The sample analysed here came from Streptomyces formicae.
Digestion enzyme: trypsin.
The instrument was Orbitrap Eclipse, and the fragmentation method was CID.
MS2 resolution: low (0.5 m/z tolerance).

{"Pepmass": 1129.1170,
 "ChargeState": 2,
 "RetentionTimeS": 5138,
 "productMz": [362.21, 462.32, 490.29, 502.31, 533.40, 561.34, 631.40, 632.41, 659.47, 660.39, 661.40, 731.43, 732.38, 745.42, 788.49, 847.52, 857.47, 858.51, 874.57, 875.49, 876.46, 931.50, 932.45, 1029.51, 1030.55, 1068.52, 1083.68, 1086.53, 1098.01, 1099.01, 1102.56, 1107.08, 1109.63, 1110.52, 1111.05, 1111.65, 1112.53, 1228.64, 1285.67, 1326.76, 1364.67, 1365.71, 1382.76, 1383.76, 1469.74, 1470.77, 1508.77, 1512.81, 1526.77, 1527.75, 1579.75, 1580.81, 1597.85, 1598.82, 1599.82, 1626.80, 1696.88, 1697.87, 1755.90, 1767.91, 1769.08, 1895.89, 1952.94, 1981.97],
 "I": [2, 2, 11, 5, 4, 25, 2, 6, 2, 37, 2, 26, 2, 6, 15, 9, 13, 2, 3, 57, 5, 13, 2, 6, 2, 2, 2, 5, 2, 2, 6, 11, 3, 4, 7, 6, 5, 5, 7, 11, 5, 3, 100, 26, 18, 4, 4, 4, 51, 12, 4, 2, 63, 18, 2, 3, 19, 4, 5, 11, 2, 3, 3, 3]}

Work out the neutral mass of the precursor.
2256.219 Da; that is (m/z − 1.00728) times 2.

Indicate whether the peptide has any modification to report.
Yes. Modification entry: a TMTpro tag on the N-terminus.

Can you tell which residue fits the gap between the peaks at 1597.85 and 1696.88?
A gap of 99.03 fits valine (V), residue mass 99.07.

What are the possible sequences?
{"(tmtpro)-GQAVAGSPGTPVWNELLTR": 0.99}

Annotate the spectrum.
y4 at 502.31, y5 at 631.40, y6 at 745.42, y7 at 931.50, y8 at 1030.55, y10 at 1228.64, y11 at 1285.67, y12 at 1382.76, y13 at 1469.74, y14 at 1526.77, y15 at 1597.85, y16 at 1696.88, y17 at 1767.91, y18 at 1895.89, b1 at 362.21, b2 at 490.29, b3 at 561.34, b4 at 660.39, b5 at 731.43, b6 at 788.49, b7 at 875.49, b9 at 1029.51, b12 at 1326.76, b13 at 1512.81, b14 at 1626.80, b15 at 1755.90, b17 at 1981.97, y9-18 at 1109.63, y9-17 at 1110.52, y12-18 at 1364.67, y14-18 at 1508.77, y15-18 at 1579.75, b7-18 at 857.47, a2 at 462.32, a3 at 533.40, a4 at 632.41, a7 at 847.52, a10 at 1102.56, b4 isotope at 661.40, b5 isotope at 732.38, b7 isotope at 876.46, y7 isotope at 932.45, y12 isotope at 1383.76, y13 isotope at 1470.77, y14 isotope at 1527.75, y15 isotope at 1598.82, y16 isotope at 1697.87, y17 isotope at 1769.08

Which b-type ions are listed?
b1, b2, b3, b4, b5, b6, b7, b9, b12, b13, b14, b15 and b17.

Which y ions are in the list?
y4, y5, y6, y7, y8, y10, y11, y12, y13, y14, y15, y16, y17 and y18.

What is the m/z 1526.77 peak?
At m/z 1526.77 the ion is y14, which denotes the last 14 residues (GSPGTPVWNELLTR), charge 1+.